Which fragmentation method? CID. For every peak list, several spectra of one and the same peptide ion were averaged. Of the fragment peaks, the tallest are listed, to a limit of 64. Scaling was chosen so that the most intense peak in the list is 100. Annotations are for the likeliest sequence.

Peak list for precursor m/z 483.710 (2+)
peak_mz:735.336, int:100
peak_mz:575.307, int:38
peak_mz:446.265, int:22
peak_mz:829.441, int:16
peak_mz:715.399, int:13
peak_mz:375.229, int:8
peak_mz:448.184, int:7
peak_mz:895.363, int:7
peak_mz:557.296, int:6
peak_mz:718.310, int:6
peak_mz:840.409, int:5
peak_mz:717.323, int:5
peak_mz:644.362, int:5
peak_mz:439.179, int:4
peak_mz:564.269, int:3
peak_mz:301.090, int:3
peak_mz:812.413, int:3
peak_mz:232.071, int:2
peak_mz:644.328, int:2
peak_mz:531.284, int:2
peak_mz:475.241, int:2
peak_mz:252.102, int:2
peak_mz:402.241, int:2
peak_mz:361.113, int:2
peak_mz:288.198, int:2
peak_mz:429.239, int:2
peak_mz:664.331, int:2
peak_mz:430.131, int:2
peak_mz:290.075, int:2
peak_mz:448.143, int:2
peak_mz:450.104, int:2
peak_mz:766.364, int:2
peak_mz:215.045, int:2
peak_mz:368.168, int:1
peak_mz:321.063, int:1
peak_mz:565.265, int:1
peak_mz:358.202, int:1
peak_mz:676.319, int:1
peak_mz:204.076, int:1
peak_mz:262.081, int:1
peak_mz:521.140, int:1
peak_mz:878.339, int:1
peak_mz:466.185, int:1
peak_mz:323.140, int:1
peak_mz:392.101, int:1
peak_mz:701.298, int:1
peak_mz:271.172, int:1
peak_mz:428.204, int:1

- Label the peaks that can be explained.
  204.076	a2
232.071	b2
262.081	internal C(cam)E-CO
271.172	y2-NH3
288.198	y2
290.075	internal C(cam)E
321.063	internal C(cam)C(cam)
358.202	y3-NH3
361.113	internal C(cam)EA
368.168	y6²⁺
375.229	y3
392.101	b3
429.239	y4-NH3
439.179	y7-H2O²⁺
446.265	y4
448.143	internal C(cam)EAS
448.184	y7²⁺
450.104	internal C(cam)C(cam)E
521.140	b4
557.296	y5-H2O
575.307	y5
717.323	y6-H2O
718.310	y6-NH3
735.336	y6
878.339	y7-NH3
895.363	y7

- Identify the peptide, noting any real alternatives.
  AC(cam)C(cam)EASLR
Certainty: secure

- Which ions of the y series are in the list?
  y2, y3, y4, y5, y6 and y7.

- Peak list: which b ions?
  b2, b3 and b4.

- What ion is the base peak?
  m/z 735.336 represents y6, namely the last 6 residues (CEASLR), charge 1+.